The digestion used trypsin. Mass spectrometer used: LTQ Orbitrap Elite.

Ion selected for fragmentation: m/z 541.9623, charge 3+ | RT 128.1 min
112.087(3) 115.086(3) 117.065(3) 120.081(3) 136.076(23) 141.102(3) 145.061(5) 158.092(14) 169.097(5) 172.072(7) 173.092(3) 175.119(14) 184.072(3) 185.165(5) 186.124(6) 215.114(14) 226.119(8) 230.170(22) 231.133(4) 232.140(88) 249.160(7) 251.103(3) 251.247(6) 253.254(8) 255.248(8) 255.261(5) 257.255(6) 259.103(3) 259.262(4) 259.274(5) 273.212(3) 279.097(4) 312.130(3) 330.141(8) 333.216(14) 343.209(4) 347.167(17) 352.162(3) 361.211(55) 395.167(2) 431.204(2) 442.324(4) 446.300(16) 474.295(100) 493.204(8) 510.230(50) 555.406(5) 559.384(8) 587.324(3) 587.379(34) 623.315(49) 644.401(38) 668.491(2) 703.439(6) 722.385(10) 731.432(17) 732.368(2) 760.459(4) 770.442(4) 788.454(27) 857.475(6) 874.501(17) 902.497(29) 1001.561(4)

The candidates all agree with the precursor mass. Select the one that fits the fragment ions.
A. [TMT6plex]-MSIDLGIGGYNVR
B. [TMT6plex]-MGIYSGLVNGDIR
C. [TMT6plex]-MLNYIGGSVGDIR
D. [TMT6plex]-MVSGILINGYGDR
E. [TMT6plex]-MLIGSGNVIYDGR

E, sequence [TMT6plex]-MLIGSGNVIYDGR.

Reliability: high
Peak identities: 112.087 [imm. R-NH3], 117.065 [int GS-CO], 136.076 [imm. Y], 145.061 [int GS], 158.092 [y1-NH3], 172.072 [int GN], 175.119 [y1], 215.114 [y2-NH3], 230.170 [intact tag], 232.140 [y2], 251.103 [int YD-CO], 259.103 [int SGN], 279.097 [int YD], 330.141 [y3-NH3], 333.216 [a1], 347.167 [y3], 361.211 [b1], 446.300 [a2], 474.295 [b2], 493.204 [y4-NH3], 510.230 [y4], 559.384 [a3], 587.379 [b3], 623.315 [y5], 644.401 [b4], 703.439 [a5], 722.385 [y6], 731.432 [b5], 760.459 [a6], 770.442 [b6-H2O], 788.454 [b6], 874.501 [a7], 902.497 [b7], 1001.561 [b8]